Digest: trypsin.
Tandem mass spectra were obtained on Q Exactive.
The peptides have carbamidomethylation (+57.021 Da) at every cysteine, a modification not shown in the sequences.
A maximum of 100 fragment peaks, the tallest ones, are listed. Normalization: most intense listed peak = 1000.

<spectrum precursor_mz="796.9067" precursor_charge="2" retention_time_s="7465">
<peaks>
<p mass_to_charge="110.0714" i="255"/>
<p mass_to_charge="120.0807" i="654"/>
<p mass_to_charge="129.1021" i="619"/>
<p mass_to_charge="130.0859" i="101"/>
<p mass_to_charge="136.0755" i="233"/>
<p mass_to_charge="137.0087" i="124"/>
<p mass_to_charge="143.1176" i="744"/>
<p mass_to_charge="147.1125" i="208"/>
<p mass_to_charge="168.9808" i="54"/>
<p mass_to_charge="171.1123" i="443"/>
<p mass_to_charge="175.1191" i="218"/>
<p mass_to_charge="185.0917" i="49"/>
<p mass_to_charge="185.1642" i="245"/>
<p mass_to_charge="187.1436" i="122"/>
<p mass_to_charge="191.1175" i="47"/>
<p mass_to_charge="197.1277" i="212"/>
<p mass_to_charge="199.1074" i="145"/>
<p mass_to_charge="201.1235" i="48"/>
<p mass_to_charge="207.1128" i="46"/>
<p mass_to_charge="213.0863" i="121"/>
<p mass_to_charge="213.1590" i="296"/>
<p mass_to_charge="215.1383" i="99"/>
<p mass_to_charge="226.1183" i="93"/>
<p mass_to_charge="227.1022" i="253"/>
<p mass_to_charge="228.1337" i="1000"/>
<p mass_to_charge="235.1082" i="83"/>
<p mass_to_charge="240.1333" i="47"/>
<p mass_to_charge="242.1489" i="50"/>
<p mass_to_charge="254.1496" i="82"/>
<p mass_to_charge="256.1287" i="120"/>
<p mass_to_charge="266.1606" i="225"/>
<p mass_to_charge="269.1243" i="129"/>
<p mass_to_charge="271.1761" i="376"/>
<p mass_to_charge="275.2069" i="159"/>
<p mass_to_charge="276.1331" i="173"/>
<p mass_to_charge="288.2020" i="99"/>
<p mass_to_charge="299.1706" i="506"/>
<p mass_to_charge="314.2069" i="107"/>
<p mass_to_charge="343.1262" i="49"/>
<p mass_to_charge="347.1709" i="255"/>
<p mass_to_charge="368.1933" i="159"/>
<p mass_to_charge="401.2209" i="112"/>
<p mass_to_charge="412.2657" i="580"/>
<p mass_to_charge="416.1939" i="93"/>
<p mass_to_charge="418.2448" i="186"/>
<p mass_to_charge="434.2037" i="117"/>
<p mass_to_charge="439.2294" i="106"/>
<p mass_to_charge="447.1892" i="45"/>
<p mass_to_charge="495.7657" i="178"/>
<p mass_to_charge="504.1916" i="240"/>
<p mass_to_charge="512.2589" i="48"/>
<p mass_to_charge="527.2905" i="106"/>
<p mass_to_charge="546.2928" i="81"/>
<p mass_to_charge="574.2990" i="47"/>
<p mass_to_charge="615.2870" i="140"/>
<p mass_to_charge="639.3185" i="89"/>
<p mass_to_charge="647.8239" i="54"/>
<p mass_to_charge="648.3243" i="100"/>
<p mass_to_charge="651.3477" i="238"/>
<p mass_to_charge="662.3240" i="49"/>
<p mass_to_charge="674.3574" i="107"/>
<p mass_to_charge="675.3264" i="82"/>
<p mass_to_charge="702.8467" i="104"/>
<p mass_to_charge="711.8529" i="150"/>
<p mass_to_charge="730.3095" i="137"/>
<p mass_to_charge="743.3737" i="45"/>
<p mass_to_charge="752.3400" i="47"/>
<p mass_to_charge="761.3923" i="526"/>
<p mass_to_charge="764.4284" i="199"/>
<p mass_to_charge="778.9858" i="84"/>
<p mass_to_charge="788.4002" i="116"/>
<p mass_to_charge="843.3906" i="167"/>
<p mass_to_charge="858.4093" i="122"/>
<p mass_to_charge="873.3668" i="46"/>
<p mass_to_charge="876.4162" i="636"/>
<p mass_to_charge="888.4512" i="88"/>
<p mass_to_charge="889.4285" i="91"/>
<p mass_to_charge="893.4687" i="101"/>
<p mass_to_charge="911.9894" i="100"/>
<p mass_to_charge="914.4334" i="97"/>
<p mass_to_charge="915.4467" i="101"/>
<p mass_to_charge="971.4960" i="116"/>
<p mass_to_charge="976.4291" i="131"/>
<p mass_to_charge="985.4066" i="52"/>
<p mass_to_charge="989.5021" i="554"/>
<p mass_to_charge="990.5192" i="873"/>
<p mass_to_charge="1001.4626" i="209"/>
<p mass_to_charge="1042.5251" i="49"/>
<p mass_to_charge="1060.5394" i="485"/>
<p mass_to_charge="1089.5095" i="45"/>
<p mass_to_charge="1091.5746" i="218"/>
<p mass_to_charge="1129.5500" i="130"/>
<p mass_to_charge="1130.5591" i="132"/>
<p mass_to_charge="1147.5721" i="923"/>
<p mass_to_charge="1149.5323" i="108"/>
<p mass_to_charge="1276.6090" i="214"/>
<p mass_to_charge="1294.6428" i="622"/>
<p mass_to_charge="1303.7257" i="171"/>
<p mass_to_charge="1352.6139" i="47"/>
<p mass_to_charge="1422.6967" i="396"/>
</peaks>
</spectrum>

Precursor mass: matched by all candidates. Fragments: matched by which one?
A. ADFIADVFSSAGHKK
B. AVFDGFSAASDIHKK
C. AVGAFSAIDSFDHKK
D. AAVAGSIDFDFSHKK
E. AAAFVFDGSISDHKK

C

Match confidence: 99%
Annotation: [(147.1125, "y1"), (275.2069, "y2"), (412.2657, "y3"), (527.2905, "y4"), (674.3574, "y5"), (761.3923, "y6"), (876.4162, "y7"), (989.5021, "y8"), (1060.5394, "y9"), (1147.5721, "y10"), (1294.6428, "y11"), (647.8239, "y11^2"), (1422.6967, "y13"), (711.8529, "y13^2"), (171.1123, "b2"), (228.1337, "b3"), (299.1706, "b4"), (129.1021, "y1-H2O"), (130.0859, "y1-NH3"), (858.4093, "y7-H2O"), (971.4960, "y8-H2O"), (1042.5251, "y9-H2O"), (702.8467, "y13-H2O^2"), (143.1176, "a2"), (271.1761, "a4"), (207.1128, "int FS-CO"), (235.1082, "int FS"), (266.1606, "int HK"), (276.1331, "int GAF"), (110.0714, "immonium H"), (120.0807, "immonium F")]